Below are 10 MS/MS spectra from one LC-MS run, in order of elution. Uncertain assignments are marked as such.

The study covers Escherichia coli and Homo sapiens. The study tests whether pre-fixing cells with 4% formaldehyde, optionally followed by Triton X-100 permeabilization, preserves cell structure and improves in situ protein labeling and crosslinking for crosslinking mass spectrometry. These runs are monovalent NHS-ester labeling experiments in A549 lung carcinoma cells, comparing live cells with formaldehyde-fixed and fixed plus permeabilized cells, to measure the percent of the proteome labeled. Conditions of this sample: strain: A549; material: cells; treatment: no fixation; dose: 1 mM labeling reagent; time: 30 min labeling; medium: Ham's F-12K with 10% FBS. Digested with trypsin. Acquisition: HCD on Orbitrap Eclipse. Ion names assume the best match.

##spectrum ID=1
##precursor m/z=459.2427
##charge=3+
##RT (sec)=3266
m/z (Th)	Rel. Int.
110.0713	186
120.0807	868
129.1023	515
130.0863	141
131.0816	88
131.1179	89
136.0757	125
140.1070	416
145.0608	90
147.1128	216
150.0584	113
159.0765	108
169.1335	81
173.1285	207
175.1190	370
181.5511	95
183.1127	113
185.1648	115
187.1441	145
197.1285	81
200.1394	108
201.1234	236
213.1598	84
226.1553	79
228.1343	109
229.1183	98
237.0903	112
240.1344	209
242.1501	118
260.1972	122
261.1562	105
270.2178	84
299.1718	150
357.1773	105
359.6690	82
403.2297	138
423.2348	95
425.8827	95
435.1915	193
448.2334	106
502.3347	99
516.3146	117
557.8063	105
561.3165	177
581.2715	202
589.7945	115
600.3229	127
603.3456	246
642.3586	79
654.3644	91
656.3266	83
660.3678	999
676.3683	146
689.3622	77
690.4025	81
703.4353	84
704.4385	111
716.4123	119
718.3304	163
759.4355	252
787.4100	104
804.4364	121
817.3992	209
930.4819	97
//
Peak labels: 175.1190 -> y1, 581.2715 -> y5, 718.3304 -> y6, 359.6690 -> y6 2+, 817.3992 -> y7, 930.4819 -> y8, 557.8063 -> y9 2+, 110.0713 -> immonium H, 120.0807 -> immonium F
What it could be:
#1 FNK[+56.0262]IVHSSMTR: 0.75

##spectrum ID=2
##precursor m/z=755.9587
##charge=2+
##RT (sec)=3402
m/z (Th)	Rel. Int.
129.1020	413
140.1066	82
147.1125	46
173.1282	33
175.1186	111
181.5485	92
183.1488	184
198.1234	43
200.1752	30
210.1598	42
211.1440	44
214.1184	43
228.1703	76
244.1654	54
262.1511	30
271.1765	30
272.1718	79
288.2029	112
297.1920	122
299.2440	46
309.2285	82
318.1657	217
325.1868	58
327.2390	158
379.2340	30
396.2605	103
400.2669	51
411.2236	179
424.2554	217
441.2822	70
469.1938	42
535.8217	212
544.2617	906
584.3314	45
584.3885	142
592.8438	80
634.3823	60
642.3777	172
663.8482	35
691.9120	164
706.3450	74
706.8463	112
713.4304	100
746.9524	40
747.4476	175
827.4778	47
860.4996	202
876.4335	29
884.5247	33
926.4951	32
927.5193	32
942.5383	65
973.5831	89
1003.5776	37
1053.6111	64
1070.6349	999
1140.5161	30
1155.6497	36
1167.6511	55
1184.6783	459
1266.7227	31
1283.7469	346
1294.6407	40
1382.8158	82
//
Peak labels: 147.1125 -> y1, 244.1654 -> y2, 400.2669 -> y3, 584.3885 -> y4, 713.4304 -> y5, 860.4996 -> y6, 973.5831 -> y7, 1070.6349 -> y8, 535.8217 -> y8 2+, 1184.6783 -> y9, 592.8438 -> y9 2+, 1283.7469 -> y10, 642.3777 -> y10 2+, 1382.8158 -> y11, 691.9120 -> y11 2+, 228.1703 -> b2, 327.2390 -> b3, 441.2822 -> b4, 634.3823 -> b10 2+, 129.1020 -> y1-H2O, 1053.6111 -> y8-NH3, 1167.6511 -> y9-NH3, 584.3314 -> y9-NH3 2+, 1266.7227 -> y10-NH3, 210.1598 -> b2-H2O, 211.1440 -> b2-NH3, 309.2285 -> b3-H2O, 424.2554 -> b4-NH3, 200.1752 -> a2, 299.2440 -> a3, 746.9524 -> p-H2O 2+, 747.4476 -> p-NH3 2+, 214.1184 -> VN internal, 325.1868 -> NPL internal, 827.4778 -> PLFEK[+56.0262]R internal
What it could be:
#1 KVVNPLFEK[+56.0262]RPK: 0.90
Precursor error: -0.2 ppm

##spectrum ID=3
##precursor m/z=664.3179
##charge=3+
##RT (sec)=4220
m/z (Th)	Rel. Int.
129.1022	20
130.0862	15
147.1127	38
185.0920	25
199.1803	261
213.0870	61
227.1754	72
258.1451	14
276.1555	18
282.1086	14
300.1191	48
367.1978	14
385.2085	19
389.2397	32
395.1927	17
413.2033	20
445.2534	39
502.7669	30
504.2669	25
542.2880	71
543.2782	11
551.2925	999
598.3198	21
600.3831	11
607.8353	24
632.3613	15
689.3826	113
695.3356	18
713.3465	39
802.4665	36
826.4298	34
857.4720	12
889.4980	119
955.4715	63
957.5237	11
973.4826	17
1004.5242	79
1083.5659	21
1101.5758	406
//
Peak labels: 600.3831 -> y4, 957.5237 -> y7
What it could be:
#1 NKSNEDQSMGNWQIK[+56.0262]R: 0.40

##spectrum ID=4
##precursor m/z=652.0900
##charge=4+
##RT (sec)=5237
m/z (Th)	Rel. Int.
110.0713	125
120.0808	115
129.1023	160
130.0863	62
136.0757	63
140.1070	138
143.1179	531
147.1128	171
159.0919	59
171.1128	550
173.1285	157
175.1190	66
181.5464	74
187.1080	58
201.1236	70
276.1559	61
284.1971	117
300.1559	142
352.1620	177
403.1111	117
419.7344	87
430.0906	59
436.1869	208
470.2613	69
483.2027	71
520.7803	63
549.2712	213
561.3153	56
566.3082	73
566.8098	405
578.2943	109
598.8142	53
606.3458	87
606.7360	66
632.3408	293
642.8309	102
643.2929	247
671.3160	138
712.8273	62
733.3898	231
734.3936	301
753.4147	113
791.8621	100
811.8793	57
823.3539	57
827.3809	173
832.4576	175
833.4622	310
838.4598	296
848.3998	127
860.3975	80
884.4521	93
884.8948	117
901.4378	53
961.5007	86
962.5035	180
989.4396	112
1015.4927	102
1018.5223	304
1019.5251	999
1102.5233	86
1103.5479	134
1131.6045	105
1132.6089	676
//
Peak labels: 147.1128 -> y1, 838.4598 -> y7, 419.7344 -> y7 2+, 352.1620 -> b3, 483.2027 -> b4, 901.4378 -> b7, 884.4521 -> b15 2+, 129.1023 -> y1-H2O, 130.0863 -> y1-NH3, 187.1080 -> a2, 110.0713 -> immonium H
What it could be:
#1 DVHMPK[+56.0262]HPELADKNVPNLHVMK: 0.25
#2 DVHMPKHPELADK[+56.0262]NVPNLHVMK: 0.10

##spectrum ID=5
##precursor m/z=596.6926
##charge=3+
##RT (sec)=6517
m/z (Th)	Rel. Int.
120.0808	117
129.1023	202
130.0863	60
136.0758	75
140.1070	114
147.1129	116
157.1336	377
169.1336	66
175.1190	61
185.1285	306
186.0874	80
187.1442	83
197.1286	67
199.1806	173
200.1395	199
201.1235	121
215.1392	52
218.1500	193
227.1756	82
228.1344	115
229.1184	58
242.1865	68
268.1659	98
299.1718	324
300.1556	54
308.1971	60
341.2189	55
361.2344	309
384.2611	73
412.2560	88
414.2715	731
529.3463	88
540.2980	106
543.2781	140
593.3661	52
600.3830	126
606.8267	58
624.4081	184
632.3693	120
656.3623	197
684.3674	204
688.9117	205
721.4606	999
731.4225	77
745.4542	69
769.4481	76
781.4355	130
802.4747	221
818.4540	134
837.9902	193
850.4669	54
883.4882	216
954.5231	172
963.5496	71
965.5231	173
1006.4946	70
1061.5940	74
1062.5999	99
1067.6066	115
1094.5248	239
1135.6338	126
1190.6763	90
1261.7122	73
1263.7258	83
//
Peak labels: 147.1129 -> y1, 218.1500 -> y2, 414.2715 -> y4, 624.4081 -> y6, 721.4606 -> y7, 361.2344 -> y7 2+, 1135.6338 -> y10, 1263.7258 -> y11, 632.3693 -> y11 2+, 688.9117 -> y12 2+, 745.4542 -> y13 2+, 802.4747 -> y14 2+, 837.9902 -> y15 2+, 185.1285 -> b2, 299.1718 -> b3, 412.2560 -> b4, 1067.6066 -> b9, 1261.7122 -> b11, 129.1023 -> y1-H2O, 130.0863 -> y1-NH3, 200.1395 -> y2-H2O, 201.1235 -> y2-NH3, 157.1336 -> a2, 384.2611 -> a4, 169.1336 -> PV-CO internal, 186.0874 -> AN internal, 197.1286 -> PV internal, 199.1806 -> IL-CO internal, 227.1756 -> IL internal, 228.1344 -> NI internal, 242.1865 -> LK internal, 268.1659 -> PVA internal, 300.1556 -> DK[+56.0262] internal, 308.1971 -> PPI internal, 341.2189 -> NIL internal, 543.2781 -> KDK[+56.0262]D internal
What it could be:
#1 IANILKDK[+56.0262]DPPIPVAK: 0.75
#2 IANILK[+56.0262]DKDPPIPVAK: 0.10

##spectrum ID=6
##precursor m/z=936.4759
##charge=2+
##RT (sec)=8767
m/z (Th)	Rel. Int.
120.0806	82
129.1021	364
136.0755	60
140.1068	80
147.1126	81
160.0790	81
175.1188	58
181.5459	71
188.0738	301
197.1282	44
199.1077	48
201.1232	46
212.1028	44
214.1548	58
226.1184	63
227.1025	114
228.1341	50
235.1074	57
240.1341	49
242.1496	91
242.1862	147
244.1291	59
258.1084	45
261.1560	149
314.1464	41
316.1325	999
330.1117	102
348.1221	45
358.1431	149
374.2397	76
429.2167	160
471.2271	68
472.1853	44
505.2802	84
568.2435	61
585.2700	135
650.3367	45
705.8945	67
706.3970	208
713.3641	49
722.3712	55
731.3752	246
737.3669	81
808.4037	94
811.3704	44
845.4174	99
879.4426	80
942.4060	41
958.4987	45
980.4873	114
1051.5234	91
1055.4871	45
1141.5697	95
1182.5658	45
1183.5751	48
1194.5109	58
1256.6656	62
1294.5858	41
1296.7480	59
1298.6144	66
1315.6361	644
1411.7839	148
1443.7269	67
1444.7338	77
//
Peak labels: none
What it could be: no reliable match

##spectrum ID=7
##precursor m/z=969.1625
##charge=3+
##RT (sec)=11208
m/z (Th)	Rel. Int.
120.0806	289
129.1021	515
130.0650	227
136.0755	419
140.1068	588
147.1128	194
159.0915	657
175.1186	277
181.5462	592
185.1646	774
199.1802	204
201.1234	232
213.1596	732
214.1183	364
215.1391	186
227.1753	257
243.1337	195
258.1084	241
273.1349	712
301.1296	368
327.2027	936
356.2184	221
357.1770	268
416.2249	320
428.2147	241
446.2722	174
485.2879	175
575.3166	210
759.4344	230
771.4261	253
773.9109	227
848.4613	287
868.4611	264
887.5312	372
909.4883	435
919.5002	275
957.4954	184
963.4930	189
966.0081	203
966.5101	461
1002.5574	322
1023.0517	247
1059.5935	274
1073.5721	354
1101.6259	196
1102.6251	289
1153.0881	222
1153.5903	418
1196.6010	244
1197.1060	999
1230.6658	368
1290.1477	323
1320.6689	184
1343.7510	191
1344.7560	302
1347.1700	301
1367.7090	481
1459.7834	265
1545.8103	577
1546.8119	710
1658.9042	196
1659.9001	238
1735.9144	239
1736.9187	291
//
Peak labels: 175.1186 -> y1, 446.2722 -> y4, 575.3166 -> y5, 1102.6251 -> y9, 1344.7560 -> y11, 1459.7834 -> y12, 1546.8119 -> y13, 773.9109 -> y13 2+, 1659.9001 -> y14, 909.4883 -> y16 2+, 966.5101 -> y17 2+, 1023.0517 -> y18 2+, 1073.5721 -> y19 2+, 1153.5903 -> y20 2+, 1197.1060 -> y21 2+, 1290.1477 -> y22 2+, 1347.1700 -> y23 2+, 213.1596 -> b2, 327.2027 -> b3, 957.4954 -> y17-H2O 2+, 185.1646 -> a2, 963.4930 -> p-NH3 3+, 201.1234 -> IS internal, 214.1183 -> VN internal, 215.1391 -> TL internal, 243.1337 -> IE internal, 273.1349 -> NW-CO internal, 301.1296 -> NW internal, 159.0915 -> immonium W
What it could be:
#1 LVNWSC[+57.0215]TLNSAISDIEVDK[+57.0215]KELTGR: 0.35
#2 LVNWSC[+57.0215]TLNSAISDIEVDKK[+57.0215]ELTGR: 0.35
#3 LVNWSC[+57.0215]TLNSAISDIEVD[+57.0215]KKELTGR: 0.05

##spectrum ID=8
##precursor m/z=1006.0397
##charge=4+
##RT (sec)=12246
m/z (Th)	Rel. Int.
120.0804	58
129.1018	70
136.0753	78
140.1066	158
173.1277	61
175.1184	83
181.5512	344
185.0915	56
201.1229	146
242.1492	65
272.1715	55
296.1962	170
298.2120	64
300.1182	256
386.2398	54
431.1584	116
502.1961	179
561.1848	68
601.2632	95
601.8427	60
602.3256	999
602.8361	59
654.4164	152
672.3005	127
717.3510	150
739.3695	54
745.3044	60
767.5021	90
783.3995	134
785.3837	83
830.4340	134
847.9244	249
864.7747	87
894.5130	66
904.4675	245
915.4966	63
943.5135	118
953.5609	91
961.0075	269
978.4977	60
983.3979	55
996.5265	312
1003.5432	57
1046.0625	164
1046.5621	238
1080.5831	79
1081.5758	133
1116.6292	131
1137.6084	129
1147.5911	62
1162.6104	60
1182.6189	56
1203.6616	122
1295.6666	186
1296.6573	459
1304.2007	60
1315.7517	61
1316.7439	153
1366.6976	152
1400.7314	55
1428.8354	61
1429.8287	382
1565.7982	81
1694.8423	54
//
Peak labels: 175.1184 -> y1, 602.3256 -> y6, 717.3510 -> y7, 830.4340 -> y8, 943.5135 -> y9, 1080.5831 -> y10, 1137.6084 -> y11, 1295.6666 -> y13, 1366.6976 -> y14, 1565.7982 -> y16, 783.3995 -> y16 2+, 1694.8423 -> y17, 847.9244 -> y17 2+, 904.4675 -> y18 2+, 961.0075 -> y19 2+, 996.5265 -> y20 2+, 1046.0625 -> y21 2+, 1081.5758 -> y22 2+, 1296.6573 -> y26 2+, 864.7747 -> y26 3+, 978.4977 -> y29 3+, 201.1229 -> b2, 1203.6616 -> b10, 1316.7439 -> b11, 1429.8287 -> b12, 739.3695 -> y15-NH3 2+, 1400.7314 -> y28-H2O 2+, 296.1962 -> b3-H2O, 173.1277 -> a2, 185.0915 -> PS internal, 242.1492 -> AVA internal, 298.2120 -> LK[+56.0262] internal, 300.1182 -> PSD internal, 431.1584 -> PSDM internal, 502.1961 -> PSDMA internal, 601.2632 -> PSDMAV internal, 136.0753 -> immonium Y, 1046.5621 -> y21 2+ isotope
What it could be:
#1 LSIYN[+0.9840]ALK[+56.0262]KDLLPSDMAVALLEAQAGTGHIIDPATSAR: 0.70

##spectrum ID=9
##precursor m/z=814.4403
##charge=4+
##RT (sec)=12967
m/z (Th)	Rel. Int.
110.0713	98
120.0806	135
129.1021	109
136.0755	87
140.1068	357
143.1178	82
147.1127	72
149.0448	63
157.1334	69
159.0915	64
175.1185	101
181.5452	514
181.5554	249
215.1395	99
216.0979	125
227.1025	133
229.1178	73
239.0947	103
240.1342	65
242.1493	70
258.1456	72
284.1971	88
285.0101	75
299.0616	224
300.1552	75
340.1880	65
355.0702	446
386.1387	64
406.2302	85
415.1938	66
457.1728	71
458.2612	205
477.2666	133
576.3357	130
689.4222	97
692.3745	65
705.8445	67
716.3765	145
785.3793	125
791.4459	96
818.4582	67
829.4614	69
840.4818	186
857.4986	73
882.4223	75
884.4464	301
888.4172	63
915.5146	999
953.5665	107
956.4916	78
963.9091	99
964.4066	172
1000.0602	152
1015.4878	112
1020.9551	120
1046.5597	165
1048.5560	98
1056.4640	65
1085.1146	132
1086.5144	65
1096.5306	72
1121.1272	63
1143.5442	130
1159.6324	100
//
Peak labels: 147.1127 -> y1, 406.2302 -> y4, 477.2666 -> y5, 576.3357 -> y6, 689.4222 -> y7, 818.4582 -> y8, 915.5146 -> y9, 458.2612 -> y9 2+, 1046.5597 -> y10, 1159.6324 -> y11, 857.4986 -> y15 2+, 1000.0602 -> y18 2+, 1085.1146 -> y20 2+, 216.0979 -> b3, 415.1938 -> b5, 785.3793 -> b9, 884.4464 -> b10, 1015.4878 -> b11, 1143.5442 -> b13, 956.4916 -> b20 2+, 1048.5560 -> b21 2+, 129.1021 -> y1-H2O, 227.1025 -> PE internal, 229.1178 -> EV internal, 240.1342 -> EK-H2O internal, 242.1493 -> GLA internal, 258.1456 -> EK internal, 284.1971 -> IVA internal, 300.1552 -> AEV internal, 340.1880 -> PEI internal
What it could be:
#1 SGAAQGLAEVMAGLGVEKLEK[+56.0262]LMPEIVATASK: 0.80
#2 SGAAQGLAEVMAGLGVEK[+56.0262]LEKLMPEIVATASK: 0.10

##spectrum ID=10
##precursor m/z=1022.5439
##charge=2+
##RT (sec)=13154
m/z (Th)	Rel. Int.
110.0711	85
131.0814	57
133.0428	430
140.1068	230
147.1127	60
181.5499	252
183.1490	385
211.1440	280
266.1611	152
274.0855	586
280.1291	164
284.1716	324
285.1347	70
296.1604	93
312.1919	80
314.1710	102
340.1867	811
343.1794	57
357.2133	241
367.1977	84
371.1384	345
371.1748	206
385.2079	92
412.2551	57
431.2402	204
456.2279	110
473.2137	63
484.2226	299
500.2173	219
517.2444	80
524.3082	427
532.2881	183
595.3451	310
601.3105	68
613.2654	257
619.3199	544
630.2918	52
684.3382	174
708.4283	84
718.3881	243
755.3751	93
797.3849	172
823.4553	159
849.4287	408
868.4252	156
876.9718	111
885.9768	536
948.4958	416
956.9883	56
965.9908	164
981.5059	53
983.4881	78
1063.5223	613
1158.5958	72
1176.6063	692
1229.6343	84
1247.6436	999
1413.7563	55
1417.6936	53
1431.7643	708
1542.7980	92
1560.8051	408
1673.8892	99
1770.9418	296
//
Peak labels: none
What it could be: not identified